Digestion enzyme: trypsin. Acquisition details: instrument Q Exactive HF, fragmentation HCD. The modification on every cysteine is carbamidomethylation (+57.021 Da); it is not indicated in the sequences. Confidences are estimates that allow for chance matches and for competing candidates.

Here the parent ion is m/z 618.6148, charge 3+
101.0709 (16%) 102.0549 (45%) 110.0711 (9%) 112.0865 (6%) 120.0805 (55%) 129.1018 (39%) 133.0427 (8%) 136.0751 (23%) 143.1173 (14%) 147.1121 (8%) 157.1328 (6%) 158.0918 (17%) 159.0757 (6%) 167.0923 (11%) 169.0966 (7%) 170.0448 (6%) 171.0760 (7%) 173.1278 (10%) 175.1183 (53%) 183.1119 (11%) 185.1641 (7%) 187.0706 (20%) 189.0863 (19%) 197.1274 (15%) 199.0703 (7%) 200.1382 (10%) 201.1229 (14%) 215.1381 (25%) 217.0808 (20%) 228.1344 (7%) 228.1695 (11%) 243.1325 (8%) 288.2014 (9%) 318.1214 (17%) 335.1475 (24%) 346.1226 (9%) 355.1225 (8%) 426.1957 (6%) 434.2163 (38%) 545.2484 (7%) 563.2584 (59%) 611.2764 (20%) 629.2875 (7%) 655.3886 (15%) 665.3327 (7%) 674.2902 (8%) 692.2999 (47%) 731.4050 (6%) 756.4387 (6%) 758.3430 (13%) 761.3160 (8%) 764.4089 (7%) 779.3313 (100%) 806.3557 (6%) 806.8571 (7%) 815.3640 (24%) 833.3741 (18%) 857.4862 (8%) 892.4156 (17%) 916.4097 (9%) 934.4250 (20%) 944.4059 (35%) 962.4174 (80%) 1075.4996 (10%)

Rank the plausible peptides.
ELDRDFGELSEEVCR [0.99]

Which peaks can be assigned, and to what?
ion	m/z
a1	102.0549
R-NH3 immonium	112.0865
F immonium	120.0805
C(cam) immonium	133.0427
y1-NH3	158.0918
internal GE-CO	159.0757
internal LS-CO	173.1278
y1	175.1183
internal LS-H2O	183.1119
internal GE	187.0706
internal SE-CO	189.0863
internal SE-H2O	199.0703
internal LS	201.1229
a2	215.1381
internal SE	217.0808
b2	243.1325
y2-NH3	318.1214
y2	335.1475
internal SEE	346.1226
y3	434.2163
y4-H2O	545.2484
y4	563.2584
b5-H2O	611.2764
b5	629.2875
y5-H2O	674.2902
y5	692.2999
b6-H2O	758.3430
y6-H2O	761.3160
y6	779.3313
y13++	806.3557
y13++ 13C	806.8571
b7-H2O	815.3640
b7	833.3741
y7	892.4156
a8	934.4250
b8-H2O	944.4059
b8	962.4174
b9	1075.4996

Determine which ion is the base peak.
m/z: 779.3313 | Ion: y6 | Description: the last 6 residues (SEEVCR), charge 1+

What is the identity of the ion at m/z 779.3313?
Identity of m/z 779.3313: y6 - the last 6 residues (SEEVCR), charge 1+.

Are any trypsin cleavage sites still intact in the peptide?
n = 1; after R4.